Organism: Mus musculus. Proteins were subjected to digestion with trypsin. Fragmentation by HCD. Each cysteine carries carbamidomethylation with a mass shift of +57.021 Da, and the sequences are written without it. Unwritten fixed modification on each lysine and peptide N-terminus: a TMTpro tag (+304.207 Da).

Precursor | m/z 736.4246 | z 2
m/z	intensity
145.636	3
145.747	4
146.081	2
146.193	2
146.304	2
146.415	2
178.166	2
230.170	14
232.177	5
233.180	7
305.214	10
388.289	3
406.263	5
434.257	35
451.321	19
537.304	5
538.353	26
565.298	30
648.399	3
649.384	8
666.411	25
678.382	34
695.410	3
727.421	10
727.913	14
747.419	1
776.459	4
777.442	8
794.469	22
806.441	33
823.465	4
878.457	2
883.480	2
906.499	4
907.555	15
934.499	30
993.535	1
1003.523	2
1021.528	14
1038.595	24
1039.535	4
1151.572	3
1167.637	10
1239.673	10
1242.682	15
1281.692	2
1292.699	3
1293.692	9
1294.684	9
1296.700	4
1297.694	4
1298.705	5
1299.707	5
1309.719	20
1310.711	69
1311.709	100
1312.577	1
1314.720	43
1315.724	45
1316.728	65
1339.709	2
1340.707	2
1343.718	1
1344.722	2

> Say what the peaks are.
451.321,y1
538.353,y2
666.411,y3
794.469,y4
907.555,y5
1038.595,y6
434.257,b1
565.298,b2
678.382,b3
806.441,b4
934.499,b5
1021.528,b6
648.399,y3-H2O
649.384,y3-NH3
776.459,y4-H2O
777.442,y4-NH3
1003.523,b6-H2O
406.263,a1
537.304,a2
906.499,a5
993.535,a6
727.421,parent-H2O 2+
727.913,parent-NH3 2+
305.214,whole tag

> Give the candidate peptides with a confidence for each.
EMLQQSK
How sure: near certain